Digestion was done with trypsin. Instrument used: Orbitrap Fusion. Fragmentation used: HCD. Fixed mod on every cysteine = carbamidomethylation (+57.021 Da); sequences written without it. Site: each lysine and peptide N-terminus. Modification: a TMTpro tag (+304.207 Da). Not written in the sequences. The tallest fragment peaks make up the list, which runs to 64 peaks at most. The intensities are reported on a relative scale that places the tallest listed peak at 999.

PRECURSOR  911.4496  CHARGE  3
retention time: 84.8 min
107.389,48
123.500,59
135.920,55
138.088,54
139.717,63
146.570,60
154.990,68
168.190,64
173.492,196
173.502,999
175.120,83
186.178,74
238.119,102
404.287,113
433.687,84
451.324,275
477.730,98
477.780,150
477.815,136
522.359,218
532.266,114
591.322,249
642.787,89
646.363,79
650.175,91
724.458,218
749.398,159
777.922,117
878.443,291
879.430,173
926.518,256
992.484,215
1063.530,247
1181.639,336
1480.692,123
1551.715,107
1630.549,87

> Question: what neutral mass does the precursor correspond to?
2731.327 Da, from (m/z − 1.00728) × 3.

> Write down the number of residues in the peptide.
Its length is 22 residues.

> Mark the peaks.
451.324 → y1 +K
522.359 → y2 +A
724.458 → y4 +TT
926.518 → y6 +SD
1181.639 → y9 +PSA
591.322 → y9++
404.287 → b1 +V
749.398 → b4 +TDE
878.443 → b5 +E
992.484 → b6 +N
1063.530 → b7 +A
1480.692 → b12
1551.715 → b13 +A

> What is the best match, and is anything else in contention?
VTDEENASSGADAPSASDTTAK
Assignment confidence: 0.99

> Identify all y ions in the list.
y1, y2, y4, y6 and y9.

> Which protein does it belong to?
E3 SUMO-protein ligase RanBP2 (Ranbp2, Q9ERU9), residues 2028 to 2049.